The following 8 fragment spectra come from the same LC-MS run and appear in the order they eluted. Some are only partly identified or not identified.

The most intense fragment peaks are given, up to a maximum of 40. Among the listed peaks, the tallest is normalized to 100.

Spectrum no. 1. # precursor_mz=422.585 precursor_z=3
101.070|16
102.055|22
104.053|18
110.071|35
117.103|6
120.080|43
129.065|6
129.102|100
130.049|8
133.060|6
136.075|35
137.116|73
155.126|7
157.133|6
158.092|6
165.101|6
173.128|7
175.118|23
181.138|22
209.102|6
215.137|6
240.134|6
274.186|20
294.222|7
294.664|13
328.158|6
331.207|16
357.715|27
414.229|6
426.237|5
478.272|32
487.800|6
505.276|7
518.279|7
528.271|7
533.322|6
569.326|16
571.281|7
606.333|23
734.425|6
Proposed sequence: KKFQKQFGVR (0.99)
Stretches of unproven order: F3-Q4
What each peak is: imm. Q 101.070, imm. F 120.080, b2++ 129.102, y1-NH3 158.092, y1 175.118, y2 274.186, y3 331.207, y4 478.272, y8++ 505.276, y9++ 569.326, y5 606.333, y6 734.425

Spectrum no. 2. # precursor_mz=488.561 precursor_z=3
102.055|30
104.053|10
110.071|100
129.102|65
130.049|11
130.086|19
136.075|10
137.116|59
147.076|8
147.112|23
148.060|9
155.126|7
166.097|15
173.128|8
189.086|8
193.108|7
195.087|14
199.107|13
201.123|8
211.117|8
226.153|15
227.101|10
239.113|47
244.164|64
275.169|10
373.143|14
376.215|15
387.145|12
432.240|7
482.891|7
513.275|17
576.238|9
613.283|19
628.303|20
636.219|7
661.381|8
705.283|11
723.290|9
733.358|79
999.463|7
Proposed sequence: HTPEEEIDHTGAK (0.99)
Stretches of unproven order: H1-T2, P3-E4, G11-A12
What each peak is: imm. E 102.055, imm. H 110.071, y1-H2O 129.102, y1-NH3 130.086, y1 147.112, int TP 199.107, y2-NH3 201.123, a2 211.117, int PE 227.101, b2 239.113, y3 275.169, y4 376.215, parent-NH3+++ 482.891, y5 513.275, b5-H2O 576.238, y11++ 613.283, y6 628.303, b6-H2O 705.283, b6 723.290, y9 999.463

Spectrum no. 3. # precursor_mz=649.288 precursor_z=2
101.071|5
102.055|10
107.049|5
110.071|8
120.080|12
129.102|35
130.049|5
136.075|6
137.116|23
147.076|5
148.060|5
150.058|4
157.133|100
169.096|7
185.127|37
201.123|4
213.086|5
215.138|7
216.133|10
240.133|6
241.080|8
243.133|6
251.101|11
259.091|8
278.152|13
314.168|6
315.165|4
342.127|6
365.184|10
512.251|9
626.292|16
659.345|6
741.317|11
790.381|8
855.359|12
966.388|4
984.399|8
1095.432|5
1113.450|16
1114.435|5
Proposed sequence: AIEENN[Deamidated]NFSKM (0.75); else ALEENN[Deamidated]NFSKM (0.20)
The sequence fits with Ile and with Leu.
What each peak is (best match): imm. E 102.055, imm. F 120.080, y1 150.058, a2 157.133, b2 185.127, int IE-CO 215.138, int SK 216.133, int EE-H2O 241.080, int IE 243.133, int EE 259.091, y2 278.152, b3 314.168, y3 365.184, y4 512.251, y5 626.292, y6 741.317, y7 855.359, y8-H2O 966.388, y8 984.399, y9-H2O 1095.432, y9 1113.450

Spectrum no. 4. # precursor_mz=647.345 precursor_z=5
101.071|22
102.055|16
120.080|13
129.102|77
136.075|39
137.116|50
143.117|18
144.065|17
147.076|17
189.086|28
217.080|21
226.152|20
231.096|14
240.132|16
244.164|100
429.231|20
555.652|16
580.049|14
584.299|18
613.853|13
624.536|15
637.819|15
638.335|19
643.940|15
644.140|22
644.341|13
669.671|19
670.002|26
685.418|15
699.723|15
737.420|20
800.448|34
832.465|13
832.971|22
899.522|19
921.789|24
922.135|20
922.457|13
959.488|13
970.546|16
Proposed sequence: DTEKEKYEITEQRKIDQKAVDSQILPK (0.90)
Stretches of unproven order: D1-T2, E3-E8, T10-D16, Q17-K18, S22-Q23, P26-K27
What each peak is: imm. Q 101.071, imm. E 102.055, y1-H2O 129.102, imm. Y 136.075, a2 189.086, b2 217.080, y2-H2O 226.152, int TE 231.096, y2 244.164, y11++ 613.853, parent-NH3^5 643.940, parent-NH3^5 M+1 644.140, parent-NH3^5 M+2 644.341, b16+++ 669.671, b16+++ M+1 670.002, y6 685.418, y18+++ 699.723, y19+++ 737.420, y7 800.448, y8 899.522, b23+++ 921.789, b24+++ 959.488, y9 970.546

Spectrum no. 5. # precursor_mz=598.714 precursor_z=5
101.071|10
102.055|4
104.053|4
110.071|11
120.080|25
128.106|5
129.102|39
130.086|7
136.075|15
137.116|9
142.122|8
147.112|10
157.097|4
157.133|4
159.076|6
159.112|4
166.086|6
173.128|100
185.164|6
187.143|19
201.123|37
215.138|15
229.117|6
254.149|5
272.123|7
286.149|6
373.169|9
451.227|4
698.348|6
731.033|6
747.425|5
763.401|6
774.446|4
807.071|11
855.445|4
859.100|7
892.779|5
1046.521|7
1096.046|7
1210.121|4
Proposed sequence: TVITGVDIVMNHHLQETSFTKEAYKK (0.90)
Stretches of unproven order: T1-V2, G5-V6, D7-I8, M10-H12, H13-K25
What each peak is: imm. Q 101.071, imm. E 102.055, imm. M 104.053, imm. H 110.071, imm. F 120.080, y1-H2O 129.102, y1-NH3 130.086, imm. Y 136.075, y1 147.112, int GV 157.097, int TG 159.076, a2 173.128, int IT-CO 187.143, b2 201.123, int IT 215.138, int DI 229.117, int GVD 272.123, int TGVD 373.169, y18+++ 731.033, y20+++ 807.071, y14++ 855.445, y22+++ 859.100, y23+++ 892.779, y17++ 1046.521, y18++ 1096.046

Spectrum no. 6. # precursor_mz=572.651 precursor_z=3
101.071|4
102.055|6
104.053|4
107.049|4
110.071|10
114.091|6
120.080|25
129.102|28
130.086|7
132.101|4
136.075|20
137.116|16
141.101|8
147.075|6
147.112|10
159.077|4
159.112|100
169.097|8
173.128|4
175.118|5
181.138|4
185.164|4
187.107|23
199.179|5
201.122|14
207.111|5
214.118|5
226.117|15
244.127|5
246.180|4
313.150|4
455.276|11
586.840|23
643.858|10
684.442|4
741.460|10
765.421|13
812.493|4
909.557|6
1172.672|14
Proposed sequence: SVGSVNPAENFRVLVK (0.90)
Stretches of unproven order: S1-V2, S4-V5, P7-L14
What each peak is: imm. E 102.055, imm. F 120.080, y1-H2O 129.102, y1-NH3 130.086, y1 147.112, a2 159.112, b2-H2O 169.097, b2 187.107, int VN 214.118, b3-H2O 226.117, b3 244.127, y2 246.180, b4-H2O 313.150, y10++ 586.840, y11++ 643.858, y14++ 765.421, y10 1172.672

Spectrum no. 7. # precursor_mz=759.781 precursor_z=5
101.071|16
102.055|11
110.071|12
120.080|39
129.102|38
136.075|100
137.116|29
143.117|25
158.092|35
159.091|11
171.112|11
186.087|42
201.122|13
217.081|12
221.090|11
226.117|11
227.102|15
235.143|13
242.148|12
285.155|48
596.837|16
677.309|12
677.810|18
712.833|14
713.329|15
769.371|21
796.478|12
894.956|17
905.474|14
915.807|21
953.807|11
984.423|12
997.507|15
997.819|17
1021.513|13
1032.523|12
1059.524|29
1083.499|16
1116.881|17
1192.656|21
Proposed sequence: NAVYGIDAMNPSSRDDFTEFGKLLKDKITQYEK via the M+1 peak (0.60)
What each peak is: imm. Q 101.071, imm. E 102.055, imm. F 120.080, y1-H2O 129.102, imm. Y 136.075, int AV-CO 143.117, a2 158.092, int AV 171.112, b2 186.087, int YG 221.090, b3 285.155, y23+++ 915.807, y25+++ 997.507, y27+++ 1059.524

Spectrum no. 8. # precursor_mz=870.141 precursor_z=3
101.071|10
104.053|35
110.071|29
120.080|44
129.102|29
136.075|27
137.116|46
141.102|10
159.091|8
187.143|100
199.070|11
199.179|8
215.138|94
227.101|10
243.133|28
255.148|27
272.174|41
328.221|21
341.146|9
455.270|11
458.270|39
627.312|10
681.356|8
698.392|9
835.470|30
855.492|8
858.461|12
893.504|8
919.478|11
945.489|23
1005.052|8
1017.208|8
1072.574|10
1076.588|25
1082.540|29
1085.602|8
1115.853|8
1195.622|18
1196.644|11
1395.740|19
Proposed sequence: TLLEGSGLESIISIIHSSLAEPRVS (0.90)
Stretches of unproven order: T1-L2, G5-I12, S13-I14, L19-E21, P22-S25
What each peak is: imm. H 110.071, a2 187.143, b2 215.138, int EP 227.101, int LE 243.133, b3 328.221, y4 458.270, y13++ 698.392, y8 858.461, b18++ 919.478, y9 945.489, y21++ 1076.588, y10 1082.540, y11 1195.622, y13 1395.740

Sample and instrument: Sampled organism(s): Homo sapiens. The sample: material: cell lysate; method: SILAC, Q Exactive; silac pair: MCF-10A vs MCF-7. The peptide ions were fragmented by HCD.